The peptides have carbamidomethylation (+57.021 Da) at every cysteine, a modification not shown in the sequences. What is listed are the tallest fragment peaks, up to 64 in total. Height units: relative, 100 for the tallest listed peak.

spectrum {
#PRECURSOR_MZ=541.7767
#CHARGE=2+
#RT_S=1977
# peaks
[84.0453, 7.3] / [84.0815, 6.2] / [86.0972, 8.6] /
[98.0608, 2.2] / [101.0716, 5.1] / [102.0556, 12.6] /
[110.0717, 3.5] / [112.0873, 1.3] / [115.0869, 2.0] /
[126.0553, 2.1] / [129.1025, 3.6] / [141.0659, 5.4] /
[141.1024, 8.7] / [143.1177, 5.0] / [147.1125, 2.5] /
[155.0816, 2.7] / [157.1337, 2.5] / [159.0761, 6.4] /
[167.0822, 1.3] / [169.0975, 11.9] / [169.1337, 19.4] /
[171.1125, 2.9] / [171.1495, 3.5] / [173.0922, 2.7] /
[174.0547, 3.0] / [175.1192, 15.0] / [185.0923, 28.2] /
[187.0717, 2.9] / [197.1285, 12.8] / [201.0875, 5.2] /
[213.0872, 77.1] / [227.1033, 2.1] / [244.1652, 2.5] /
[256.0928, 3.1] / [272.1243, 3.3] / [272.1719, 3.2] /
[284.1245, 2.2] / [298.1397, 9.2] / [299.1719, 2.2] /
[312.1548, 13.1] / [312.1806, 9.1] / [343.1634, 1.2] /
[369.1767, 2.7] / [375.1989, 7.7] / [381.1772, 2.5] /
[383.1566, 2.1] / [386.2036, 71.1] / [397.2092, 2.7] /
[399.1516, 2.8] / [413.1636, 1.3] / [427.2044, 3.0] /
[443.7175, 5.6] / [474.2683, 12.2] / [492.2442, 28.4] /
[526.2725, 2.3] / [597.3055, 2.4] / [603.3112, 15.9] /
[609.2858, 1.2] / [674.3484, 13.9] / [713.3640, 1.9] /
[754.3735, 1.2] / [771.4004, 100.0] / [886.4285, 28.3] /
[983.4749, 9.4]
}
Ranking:
* VPDPAEVAER - 99%
PTMs: none | Chemical formula: C46H75N13O17 | Precursor error: -1.4 ppm | Backbone bonds with an ion: 8 of 9 | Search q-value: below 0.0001 | Organism: Paracoccus denitrificans | Measured neutral mass: 1081.539 Da
Labelled peaks: 84.05: imm. E-H2O, 102.06: imm. E, 112.09: imm. R-NH3, 141.10: internal PA-CO, 143.12: internal VA-CO, 169.10: internal PA, 169.13: a2, 171.11: internal VA, 173.09: internal AE-CO, 175.12: y1, 185.09: internal PD-CO, 197.13: b2, 201.09: internal AE, 213.09: internal PD, 284.12: internal DPA, 298.14: internal PAE, 312.15: b3, 375.20: y3, 381.18: internal PDPA, 386.20: y7 2+, 397.21: internal PAEV, 443.72: y8 2+, 474.27: y4, 492.24: y9 2+, 603.31: y5, 609.29: b6, 674.35: y6, 754.37: y7-NH3, 771.40: y7, 886.43: y8, 983.47: y9

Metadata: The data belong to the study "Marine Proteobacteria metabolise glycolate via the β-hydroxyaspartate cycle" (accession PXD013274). Taxon: Paracoccus denitrificans PD1222. Recorded for this sample: strain: PD1222; material: cells; time: mid-exponential phase; extract: SDS lysate, tryptic peptides (SP3). The proteins had been digested by trypsin. MS instrument: Q Exactive.